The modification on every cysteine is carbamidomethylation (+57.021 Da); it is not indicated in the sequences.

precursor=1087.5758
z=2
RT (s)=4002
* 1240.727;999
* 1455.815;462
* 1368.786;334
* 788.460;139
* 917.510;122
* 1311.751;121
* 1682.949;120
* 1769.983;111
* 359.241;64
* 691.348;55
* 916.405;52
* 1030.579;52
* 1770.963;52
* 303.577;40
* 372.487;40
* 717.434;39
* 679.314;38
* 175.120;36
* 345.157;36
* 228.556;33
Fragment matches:
175.120 y1
359.241 y3
717.434 y7
788.460 y8
917.510 y9
1030.579 y10
1240.727 y12
1311.751 y13
1368.786 y14
1455.815 y15
1682.949 y18
1769.983 y19
916.405 b11-H2O
Peptide matches:
  FAGESGGLSGAPLLEASTAVLAR | 0.99
PTMs: none
Mass error: -0.4 ppm
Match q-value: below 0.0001
Species: Caulobacter vibrioides
Stretches of unproven order: F1-E4, G6-L8, P12-L13, S17-V20, L21-A22

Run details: Origin (species): Caulobacter vibrioides. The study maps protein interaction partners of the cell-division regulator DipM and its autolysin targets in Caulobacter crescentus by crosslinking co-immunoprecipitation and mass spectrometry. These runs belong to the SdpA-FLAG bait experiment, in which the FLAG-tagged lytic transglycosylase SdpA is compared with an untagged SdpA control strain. Experimental condition: strain: NA1000 derivative; material: cells; extract: anti-FLAG co-immunoprecipitation after formaldehyde crosslinking. Peptides were produced with trypsin as the protease. Spectra from Q Exactive Plus, fragmentation method HCD.